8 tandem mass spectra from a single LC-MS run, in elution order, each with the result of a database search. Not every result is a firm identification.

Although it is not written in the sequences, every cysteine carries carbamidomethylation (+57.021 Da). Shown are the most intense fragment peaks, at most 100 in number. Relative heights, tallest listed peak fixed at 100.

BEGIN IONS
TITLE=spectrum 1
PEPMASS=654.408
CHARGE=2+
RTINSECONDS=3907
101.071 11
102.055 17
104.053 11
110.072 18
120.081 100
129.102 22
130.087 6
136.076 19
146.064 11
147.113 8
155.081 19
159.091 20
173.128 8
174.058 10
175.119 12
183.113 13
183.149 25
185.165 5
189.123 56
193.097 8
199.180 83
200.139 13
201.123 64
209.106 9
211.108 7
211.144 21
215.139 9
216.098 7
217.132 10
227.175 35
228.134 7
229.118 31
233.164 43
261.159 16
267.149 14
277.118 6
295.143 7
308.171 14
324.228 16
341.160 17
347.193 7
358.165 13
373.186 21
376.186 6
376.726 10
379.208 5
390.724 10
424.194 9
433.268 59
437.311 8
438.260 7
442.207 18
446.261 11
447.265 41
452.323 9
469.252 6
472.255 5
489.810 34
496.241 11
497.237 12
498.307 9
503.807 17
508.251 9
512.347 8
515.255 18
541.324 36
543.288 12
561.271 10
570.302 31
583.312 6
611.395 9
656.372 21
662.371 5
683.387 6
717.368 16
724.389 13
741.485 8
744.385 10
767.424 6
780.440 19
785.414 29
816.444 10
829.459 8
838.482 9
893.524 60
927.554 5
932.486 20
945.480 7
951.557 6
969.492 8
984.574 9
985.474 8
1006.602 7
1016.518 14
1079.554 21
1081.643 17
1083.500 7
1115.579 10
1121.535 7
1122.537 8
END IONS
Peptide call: LIPGWTKPIIIG - firm
Modifications: none
Cleavages seen: 7 of 11
Protein: Isocitrate dehydrogenase [NADP] (PSYICH_LOCUS5210, A0A9P0CM69)
Location: 154-165
Termini: one end was not made by the enzyme
Fragment ions: 159.091 imm W; 189.123 y2; 199.180 a2; 227.175 b2; 324.228 b3; 341.160 PGW internal; 437.311 PIII internal; 438.260 b8-H2O++; 442.207 PGWT internal; 447.265 b8++; 452.323 KPII internal; 503.807 b9++; 512.347 y5; 541.324 y10++; 570.302 PGWTK internal; 741.485 y7; 893.524 b8; 1006.602 b9; 1081.643 y10

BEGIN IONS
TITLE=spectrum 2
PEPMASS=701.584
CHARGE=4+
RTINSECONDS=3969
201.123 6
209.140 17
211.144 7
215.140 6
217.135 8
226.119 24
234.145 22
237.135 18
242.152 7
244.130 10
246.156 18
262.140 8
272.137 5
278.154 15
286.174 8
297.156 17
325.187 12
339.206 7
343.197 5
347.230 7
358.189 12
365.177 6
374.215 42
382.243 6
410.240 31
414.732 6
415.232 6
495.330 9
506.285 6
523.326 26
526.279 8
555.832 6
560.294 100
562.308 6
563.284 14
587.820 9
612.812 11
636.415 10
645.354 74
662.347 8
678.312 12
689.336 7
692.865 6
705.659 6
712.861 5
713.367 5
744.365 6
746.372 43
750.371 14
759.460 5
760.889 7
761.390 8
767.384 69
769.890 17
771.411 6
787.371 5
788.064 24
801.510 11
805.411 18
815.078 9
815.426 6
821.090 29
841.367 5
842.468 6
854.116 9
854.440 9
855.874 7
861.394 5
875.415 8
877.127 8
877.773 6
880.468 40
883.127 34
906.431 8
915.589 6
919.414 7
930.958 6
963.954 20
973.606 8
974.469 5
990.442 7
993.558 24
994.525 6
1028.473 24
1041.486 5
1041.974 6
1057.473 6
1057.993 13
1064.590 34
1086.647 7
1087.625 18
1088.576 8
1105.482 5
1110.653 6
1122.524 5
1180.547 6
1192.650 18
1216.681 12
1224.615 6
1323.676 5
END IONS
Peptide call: GLAFHYGDILHVTNASDDEWWQAR picked at isotope +2 - firm
Modifications: none
Cleavages seen: 16 of 23
Protein: Disks large 1 tumor suppressor protein (PSYICH_LOCUS9972, A0A9P0CX04)
Location: 398-421
Fragment ions: 242.152 b3; 246.156 y2; 272.137 y4-NH3++; 365.177 y5-NH3++; 374.215 y3; 526.279 b5; 560.294 y4; 612.812 b11++; 662.347 b12++; 689.336 b6; 760.889 b14-H2O++; 761.390 b14-H2O++ iso1; 769.890 b14++; 805.411 b15++; 861.394 b8; 875.415 y6; 906.431 b17++; 963.954 b18++; 974.469 b9; 990.442 y7; 1028.473 b19++; 1105.482 y8; 1224.615 b11; 1323.676 b12

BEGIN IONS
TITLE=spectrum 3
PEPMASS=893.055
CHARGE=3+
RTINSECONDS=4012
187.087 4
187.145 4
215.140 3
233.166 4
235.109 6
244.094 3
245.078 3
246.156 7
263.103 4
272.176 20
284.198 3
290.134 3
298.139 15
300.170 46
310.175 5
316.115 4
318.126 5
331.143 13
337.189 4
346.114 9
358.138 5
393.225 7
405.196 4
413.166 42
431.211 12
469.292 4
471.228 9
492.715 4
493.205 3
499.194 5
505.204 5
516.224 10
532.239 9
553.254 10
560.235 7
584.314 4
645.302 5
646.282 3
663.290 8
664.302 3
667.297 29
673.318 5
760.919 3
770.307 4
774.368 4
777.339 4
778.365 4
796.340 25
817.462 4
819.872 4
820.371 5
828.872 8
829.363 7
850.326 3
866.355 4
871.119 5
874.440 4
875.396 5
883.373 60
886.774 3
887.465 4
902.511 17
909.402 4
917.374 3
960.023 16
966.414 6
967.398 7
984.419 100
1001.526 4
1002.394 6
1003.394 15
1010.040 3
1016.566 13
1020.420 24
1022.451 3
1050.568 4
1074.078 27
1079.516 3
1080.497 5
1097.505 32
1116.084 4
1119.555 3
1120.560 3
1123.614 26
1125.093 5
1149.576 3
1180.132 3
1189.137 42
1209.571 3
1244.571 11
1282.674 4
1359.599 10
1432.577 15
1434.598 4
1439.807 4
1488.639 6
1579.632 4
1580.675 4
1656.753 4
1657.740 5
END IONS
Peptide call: GLCGQFNDQPAEDFLTSENCFAR picked at isotope +1 - firm
Modifications: only the fixed ones
Cleavages seen: 16 of 22
Protein: Vitellogenin (PSYICH_LOCUS4159, A0A9P0GA57)
Location: 1632-1654
Fragment ions: 187.145 LT-CO internal; 215.140 LT internal; 235.109 DF-CO internal; 244.094 DQ internal; 245.078 ED internal; 246.156 y2; 263.103 DF internal; 298.139 PAE internal; 316.115 AED internal; 331.143 b3; 358.138 NDQ internal; 393.225 y3; 413.166 PAED internal; 431.211 LTSE internal; 492.715 y8++; 499.194 b5-NH3; 505.204 QFND internal; 516.224 b5; 553.254 y4; 560.235 PAEDF internal; 663.290 b6; 667.297 y5; 673.318 PAEDFL internal; 777.339 b7; 796.340 y6; 819.872 y14-H2O++; 820.371 y14-H2O++ iso1; 828.872 y14++; 883.373 y7; 966.414 y8-H2O; 967.398 y8-NH3; 984.419 y8; 1003.394 b9-NH3; 1020.420 b9; 1097.505 y9; 1244.571 y10; 1359.599 y11; 1432.577 b13; 1488.639 y12

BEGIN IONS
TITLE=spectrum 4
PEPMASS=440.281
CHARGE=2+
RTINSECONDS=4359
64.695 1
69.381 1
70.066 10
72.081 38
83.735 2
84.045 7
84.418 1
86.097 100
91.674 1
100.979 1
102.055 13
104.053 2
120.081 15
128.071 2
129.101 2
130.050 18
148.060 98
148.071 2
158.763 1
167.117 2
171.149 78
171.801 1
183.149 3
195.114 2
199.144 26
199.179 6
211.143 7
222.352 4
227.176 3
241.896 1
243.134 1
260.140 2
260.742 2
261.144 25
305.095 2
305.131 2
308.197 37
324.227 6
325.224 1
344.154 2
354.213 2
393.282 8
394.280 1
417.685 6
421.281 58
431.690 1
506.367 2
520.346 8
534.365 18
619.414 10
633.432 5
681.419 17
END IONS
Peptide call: unassigned

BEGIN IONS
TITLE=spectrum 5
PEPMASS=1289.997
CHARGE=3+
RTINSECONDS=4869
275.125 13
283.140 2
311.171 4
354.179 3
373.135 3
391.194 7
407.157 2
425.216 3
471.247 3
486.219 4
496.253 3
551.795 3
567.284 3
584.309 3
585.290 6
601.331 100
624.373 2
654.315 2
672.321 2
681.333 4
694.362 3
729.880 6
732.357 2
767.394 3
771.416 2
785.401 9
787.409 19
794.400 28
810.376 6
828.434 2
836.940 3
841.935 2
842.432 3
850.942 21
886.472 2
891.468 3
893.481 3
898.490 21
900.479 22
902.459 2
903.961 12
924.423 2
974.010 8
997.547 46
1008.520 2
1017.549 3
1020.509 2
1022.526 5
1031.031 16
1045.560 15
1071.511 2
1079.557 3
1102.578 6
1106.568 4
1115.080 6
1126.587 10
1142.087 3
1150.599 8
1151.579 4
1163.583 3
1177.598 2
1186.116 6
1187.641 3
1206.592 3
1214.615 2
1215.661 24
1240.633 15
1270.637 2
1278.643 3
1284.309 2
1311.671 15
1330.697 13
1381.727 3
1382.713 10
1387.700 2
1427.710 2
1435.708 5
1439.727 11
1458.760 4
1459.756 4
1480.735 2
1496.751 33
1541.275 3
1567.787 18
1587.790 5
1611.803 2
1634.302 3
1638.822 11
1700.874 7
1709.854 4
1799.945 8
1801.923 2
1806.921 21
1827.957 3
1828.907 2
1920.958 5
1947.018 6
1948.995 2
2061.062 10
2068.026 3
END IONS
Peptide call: HHPVNSLIFGLN(deam)GAEIVFNPAAAGGAANEPLWPIESR picked at isotope +1 - good
Modifications: deamidation on N12
Cleavages seen: 30 of 36
Protein: Beta-ureidopropionase (PSYICH_LOCUS4799, A0A9P0G6J3)
Location: 236-272
Fragment ions: 275.125 b2; 283.140 NPA internal; 311.171 PVN internal; 354.179 NPAA internal; 373.135 N(deam)GAE internal; 391.194 y3; 425.216 PAAAGG internal; 471.247 b4; 551.795 b10++; 567.284 b5-H2O; 584.309 y5-NH3; 585.290 b5; 601.331 y5; 624.373 PVNSLI internal; 654.315 b6-H2O; 672.321 b6; 694.362 b13++; 729.880 b14++; 767.394 b7-H2O; 785.401 b7; 787.409 y6; 794.400 b15++; 841.935 b16-H2O++; 842.432 b16-NH3++; 850.942 b16++; 891.468 b17-H2O++; 898.490 b8; 903.961 y18++; 974.010 b18++; 997.547 y8; 1022.526 b19-NH3++; 1031.031 b19++; 1045.560 b9; 1079.557 b20++; 1102.578 b10; 1106.568 b21-NH3++; 1115.080 b21++; 1126.587 y9; 1142.087 b22-NH3++; 1150.599 b22++; 1177.598 b23-NH3++; 1186.116 b23++; 1214.615 b24++; 1215.661 b11; 1240.633 y10; 1278.643 b26++; 1311.671 y11; 1330.697 b12; 1382.713 y12; 1387.700 b13; 1435.708 b29++; 1439.727 y13; 1458.760 b14; 1459.756 b14 iso1; 1496.751 y14; 1567.787 y15; 1587.790 b15; 1638.822 y16; 1700.874 b16; 1709.854 y17; 1799.945 b17; 1806.921 y18; 1920.958 y19; 1947.018 b18; 2061.062 b19; 2068.026 y20

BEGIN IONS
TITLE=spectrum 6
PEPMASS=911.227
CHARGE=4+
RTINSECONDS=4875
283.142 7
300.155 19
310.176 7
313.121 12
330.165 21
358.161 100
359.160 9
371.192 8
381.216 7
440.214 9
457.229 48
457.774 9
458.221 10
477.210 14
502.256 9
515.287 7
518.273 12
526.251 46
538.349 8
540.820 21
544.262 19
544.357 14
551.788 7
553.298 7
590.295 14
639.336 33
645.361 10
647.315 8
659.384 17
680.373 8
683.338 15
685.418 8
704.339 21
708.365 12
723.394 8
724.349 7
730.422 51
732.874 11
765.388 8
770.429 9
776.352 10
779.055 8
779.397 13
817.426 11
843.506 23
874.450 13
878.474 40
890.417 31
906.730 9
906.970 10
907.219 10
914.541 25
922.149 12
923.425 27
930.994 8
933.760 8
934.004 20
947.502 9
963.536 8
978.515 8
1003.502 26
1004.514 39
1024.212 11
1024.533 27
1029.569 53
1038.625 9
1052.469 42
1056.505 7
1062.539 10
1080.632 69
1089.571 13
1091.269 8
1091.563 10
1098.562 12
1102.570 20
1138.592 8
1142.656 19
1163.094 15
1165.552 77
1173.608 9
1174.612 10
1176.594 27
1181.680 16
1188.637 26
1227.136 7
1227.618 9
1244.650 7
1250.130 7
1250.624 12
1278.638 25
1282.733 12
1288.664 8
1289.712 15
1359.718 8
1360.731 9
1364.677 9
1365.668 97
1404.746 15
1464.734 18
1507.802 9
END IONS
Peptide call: DLAASIHGLPNVKEGMFLNTQDFLDAIADQLKR picked at isotope +1 - firm
Modifications: none
Cleavages seen: 24 of 32
Protein: Isocitrate dehydrogenase [NADP] (PSYICH_LOCUS5210, A0A9P0CM69)
Location: 407-439
Fragment ions: 300.155 b3; 371.192 b4; 440.214 b5-H2O; 457.774 y8++; 458.221 b5; 515.287 y9++; 544.357 y4; 553.298 b6-H2O; 645.361 y11++; 659.384 y5; 680.373 a7; 708.365 b7; 723.394 b14++; 730.422 y6; 765.388 b8; 817.426 b16++; 843.506 y7; 874.450 y15++; 878.474 b9; 906.730 prec-NH3++++; 914.541 y8; 930.994 y16++; 947.502 b18++; 978.515 y26+++; 1004.514 b19++; 1024.212 y27+++; 1029.569 y9; 1089.571 b11; 1098.562 y19++; 1142.656 y10; 1163.094 y20++; 1176.594 b22++; 1188.637 b12; 1227.136 y21++; 1250.130 b23++; 1250.624 b23++ iso1; 1289.712 y11; 1404.746 y12

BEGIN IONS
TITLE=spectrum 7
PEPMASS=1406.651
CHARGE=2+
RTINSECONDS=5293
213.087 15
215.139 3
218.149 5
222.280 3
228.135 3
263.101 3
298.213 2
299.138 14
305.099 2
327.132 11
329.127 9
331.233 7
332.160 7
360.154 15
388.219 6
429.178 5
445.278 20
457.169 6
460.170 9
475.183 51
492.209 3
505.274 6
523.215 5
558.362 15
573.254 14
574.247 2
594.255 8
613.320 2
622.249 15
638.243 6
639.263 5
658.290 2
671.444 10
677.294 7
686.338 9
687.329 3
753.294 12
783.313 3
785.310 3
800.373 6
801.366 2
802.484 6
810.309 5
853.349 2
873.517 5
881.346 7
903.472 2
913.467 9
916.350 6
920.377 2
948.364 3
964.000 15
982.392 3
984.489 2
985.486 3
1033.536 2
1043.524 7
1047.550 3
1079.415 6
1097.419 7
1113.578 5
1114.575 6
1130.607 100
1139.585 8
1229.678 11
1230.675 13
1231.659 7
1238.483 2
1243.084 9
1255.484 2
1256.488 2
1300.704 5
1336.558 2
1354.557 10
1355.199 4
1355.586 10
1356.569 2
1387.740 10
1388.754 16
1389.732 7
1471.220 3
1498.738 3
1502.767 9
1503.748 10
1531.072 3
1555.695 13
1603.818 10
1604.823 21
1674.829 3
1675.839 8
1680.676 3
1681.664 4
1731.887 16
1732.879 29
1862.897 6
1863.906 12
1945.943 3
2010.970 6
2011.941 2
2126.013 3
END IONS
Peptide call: YYPDFDFMGATDSAVPCAMILNLAK picked at isotope +2 - firm
Modifications: only the fixed ones
Cleavages seen: 18 of 24
Protein: Glutaminyl-peptide cyclotransferase (PSYICH_LOCUS7866, A0A9P0GEV3)
Location: 129-153
Fragment ions: 218.149 y2; 299.138 a2; 327.132 b2; 329.127 PCA internal; 331.233 y3; 360.154 PDF internal; 445.278 y4; 460.170 PCAM internal; 475.183 PDFD internal; 523.215 YPDF internal; 558.362 y5; 573.254 PCAMI internal; 622.249 PDFDF internal; 671.444 y6; 686.338 PCAMIL internal; 753.294 PDFDFM internal; 783.313 b6-H2O; 802.484 y7; 873.517 y8; 920.377 a7; 948.364 b7; 1033.536 y9; 1079.415 b8; 1113.578 y10-NH3; 1114.575 y10-NH3 iso1; 1130.607 y10; 1229.678 y11; 1230.675 y11 iso1; 1300.704 y12; 1387.740 y13; 1388.754 y13 iso1; 1502.767 y14; 1603.818 y15; 1604.823 y15 iso1; 1674.829 y16; 1675.839 y16 iso1; 1680.676 b15; 1731.887 y17; 1732.879 y17 iso1; 1862.897 y18; 1863.906 y18 iso1

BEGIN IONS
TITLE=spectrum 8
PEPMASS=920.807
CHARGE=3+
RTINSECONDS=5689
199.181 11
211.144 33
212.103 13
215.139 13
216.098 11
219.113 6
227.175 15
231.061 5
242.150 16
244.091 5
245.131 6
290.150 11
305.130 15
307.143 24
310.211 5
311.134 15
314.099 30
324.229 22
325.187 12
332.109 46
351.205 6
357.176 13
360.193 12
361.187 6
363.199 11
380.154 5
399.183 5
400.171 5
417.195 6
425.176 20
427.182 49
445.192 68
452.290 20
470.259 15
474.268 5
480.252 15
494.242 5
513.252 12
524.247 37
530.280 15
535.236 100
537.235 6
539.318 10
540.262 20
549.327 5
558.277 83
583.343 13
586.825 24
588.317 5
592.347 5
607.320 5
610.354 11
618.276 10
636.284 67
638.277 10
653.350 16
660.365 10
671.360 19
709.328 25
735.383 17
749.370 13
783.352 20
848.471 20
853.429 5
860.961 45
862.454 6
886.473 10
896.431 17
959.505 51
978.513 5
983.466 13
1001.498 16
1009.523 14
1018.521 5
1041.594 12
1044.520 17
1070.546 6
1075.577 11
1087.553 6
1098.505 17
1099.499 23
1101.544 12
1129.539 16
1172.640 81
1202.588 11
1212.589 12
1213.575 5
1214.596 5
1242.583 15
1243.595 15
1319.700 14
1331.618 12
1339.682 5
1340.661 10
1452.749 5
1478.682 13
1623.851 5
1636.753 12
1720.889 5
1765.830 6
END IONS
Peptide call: DDTLLIPLIQSAFEDQPLITPMCK picked at isotope +2 - firm
Modifications: only the fixed ones
Cleavages seen: 16 of 23
Protein: Uncharacterized protein (PSYICH_LOCUS366, A0A9P0G6K5)
Location: 1129-1152
Fragment ions: 199.181 LL-CO internal; 211.144 IP internal; 215.139 TL internal; 216.098 QS internal; 219.113 AF internal; 227.175 LL internal; 231.061 b2; 242.150 IQ internal; 244.091 DQ internal; 307.143 y2; 314.099 b3-H2O; 324.229 LIP internal; 332.109 b3; 417.195 a4; 427.182 b4-H2O; 445.192 b4; 480.252 y8++; 530.280 a5; 535.236 y4; 539.318 PLIQS internal; 540.262 b5-H2O; 558.277 b5; 610.354 PLIQSA internal; 618.276 y5-H2O; 636.284 y5; 653.350 b6-H2O; 671.360 b6; 749.370 y6; 862.454 y7; 959.505 y8; 1044.520 y18++; 1070.546 y9-NH3; 1087.553 y9; 1202.588 y10; 1331.618 y11; 1478.682 y12; 1636.753 y14

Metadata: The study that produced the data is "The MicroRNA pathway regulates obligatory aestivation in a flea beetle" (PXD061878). Species of origin: Psylliodes chrysocephalus. Sample conditions: material: whole body, adult females (pool of 4). The sample was digested using trypsin. Instrument: Q Exactive (fragmentation by HCD).